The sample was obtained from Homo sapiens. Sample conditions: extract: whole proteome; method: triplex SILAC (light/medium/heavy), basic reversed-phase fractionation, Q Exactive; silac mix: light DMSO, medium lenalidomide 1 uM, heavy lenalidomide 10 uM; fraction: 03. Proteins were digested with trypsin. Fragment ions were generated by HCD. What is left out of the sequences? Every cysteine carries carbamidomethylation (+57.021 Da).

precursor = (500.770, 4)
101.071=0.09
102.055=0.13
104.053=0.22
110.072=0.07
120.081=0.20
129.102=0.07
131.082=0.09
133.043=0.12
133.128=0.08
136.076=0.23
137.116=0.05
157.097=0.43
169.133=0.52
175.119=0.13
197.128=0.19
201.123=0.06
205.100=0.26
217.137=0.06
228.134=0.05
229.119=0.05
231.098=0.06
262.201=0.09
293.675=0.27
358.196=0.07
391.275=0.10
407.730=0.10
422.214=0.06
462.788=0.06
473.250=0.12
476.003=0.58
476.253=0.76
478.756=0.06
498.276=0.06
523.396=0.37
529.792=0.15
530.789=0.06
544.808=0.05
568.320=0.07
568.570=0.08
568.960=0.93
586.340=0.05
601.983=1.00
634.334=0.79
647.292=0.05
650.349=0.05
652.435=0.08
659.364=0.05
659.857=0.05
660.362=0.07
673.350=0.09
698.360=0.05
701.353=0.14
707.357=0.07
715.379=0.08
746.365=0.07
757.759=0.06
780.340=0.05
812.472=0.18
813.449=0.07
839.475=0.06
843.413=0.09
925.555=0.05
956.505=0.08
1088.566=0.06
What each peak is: [(102.055, "Imm-E"), (104.053, "Imm-M"), (120.081, "Imm-F"), (169.133, "a2"), (175.119, "y1"), (197.128, "b2"), (201.123, "int(DL-28)"), (229.119, "int(DL)"), (293.675, "y5^2+"), (358.196, "y6^2+"), (407.730, "y7^2+"), (473.250, "y8^2+"), (476.003, "y16^4+"), (476.253, "y16^4+ isotope"), (498.276, "y4-17"), (529.792, "y9^2+"), (568.960, "y14^3+"), (586.340, "y5"), (601.983, "y15^3+"), (634.334, "y16^3+"), (698.360, "y6-17"), (701.353, "y12^2+"), (715.379, "y6")]
Candidate: VPVFRPMDLMVEASPRR
Confidence: 0.99
Next best: nothing close
PTMs: none | Monoisotopic mass: 1999.0496 Da | Intensity explained: 63% | Cleavages seen: 10 of 16 | Protein match: Serine/threonine-protein phosphatase 2A 55 kDa regulatory subunit B alpha isoform (PPP2R2A, P63151) | Measured neutral mass: 1999.051 Da | Order taken from the database: F4-R5, P6-D8, A13-R16